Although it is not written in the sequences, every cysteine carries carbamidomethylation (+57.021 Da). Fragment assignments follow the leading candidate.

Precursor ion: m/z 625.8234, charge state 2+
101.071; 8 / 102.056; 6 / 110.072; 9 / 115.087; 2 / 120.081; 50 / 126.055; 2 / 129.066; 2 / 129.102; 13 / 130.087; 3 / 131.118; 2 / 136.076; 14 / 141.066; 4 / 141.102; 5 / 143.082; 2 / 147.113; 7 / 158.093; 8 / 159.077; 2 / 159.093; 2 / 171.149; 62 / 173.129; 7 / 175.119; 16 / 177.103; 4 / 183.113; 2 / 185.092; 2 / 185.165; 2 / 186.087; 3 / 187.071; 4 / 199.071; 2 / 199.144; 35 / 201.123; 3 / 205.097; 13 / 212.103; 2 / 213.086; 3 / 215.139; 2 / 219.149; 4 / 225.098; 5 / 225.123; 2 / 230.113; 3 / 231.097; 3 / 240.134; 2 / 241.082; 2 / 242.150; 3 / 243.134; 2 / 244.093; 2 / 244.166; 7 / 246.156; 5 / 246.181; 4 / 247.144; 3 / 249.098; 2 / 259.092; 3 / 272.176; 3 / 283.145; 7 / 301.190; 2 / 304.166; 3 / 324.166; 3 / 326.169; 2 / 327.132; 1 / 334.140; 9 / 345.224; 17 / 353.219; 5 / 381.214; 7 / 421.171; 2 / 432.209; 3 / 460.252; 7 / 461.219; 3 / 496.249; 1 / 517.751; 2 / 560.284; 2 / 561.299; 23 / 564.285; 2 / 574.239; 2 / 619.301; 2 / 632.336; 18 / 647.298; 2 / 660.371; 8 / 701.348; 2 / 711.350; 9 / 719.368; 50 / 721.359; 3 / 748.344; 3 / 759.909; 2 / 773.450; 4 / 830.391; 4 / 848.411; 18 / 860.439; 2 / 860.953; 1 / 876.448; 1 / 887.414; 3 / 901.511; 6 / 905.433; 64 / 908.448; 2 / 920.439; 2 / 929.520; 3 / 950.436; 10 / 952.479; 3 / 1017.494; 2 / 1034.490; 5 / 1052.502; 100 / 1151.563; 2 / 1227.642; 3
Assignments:
175.119	y(1)
246.156	y(2)
345.224	y(3)
460.252	y(4)
561.299	y(5)
632.336	y(6)
719.368	y(7)
848.411	y(8)
905.433	y(9)
1052.502	y(10)
1151.563	y(11)
199.144	b(2)
158.093	y(1)-17
887.414	y(9)-18
1034.490	y(10)-18
517.751	y(10)-18^2
171.149	a(2)
141.066	internal-SA-18
159.077	internal-SA
177.103	internal-FG-28
187.071	internal-GE
205.097	internal-FG
219.149	internal-VF-28
247.144	internal-VF
304.166	internal-VFG
334.140	internal-FGE
421.171	internal-FGES
102.056	imm(E)
120.081	imm(F)
Proposed peptides:
#1 VVFGESATDVAR | secure
Chemical formula: C54H87N15O19 | Calculated monoisotopic mass: 1249.6303 Da | Intensity explained: 68% | Bond coverage: 11 of 11 | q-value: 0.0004 | Organism: Trypanosoma brucei | Observed mass: 1249.632 Da

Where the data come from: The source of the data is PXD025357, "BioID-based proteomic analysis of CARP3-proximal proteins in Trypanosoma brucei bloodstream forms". The sample under study is from Trypanosoma brucei. Sample details: material: cells; time: bloodstream form. The digest was prepared with trypsin. Mass spectrometer used: Q Exactive. Processing: isotope clusters collapsed and converted to charge 1; other peaks left as measured.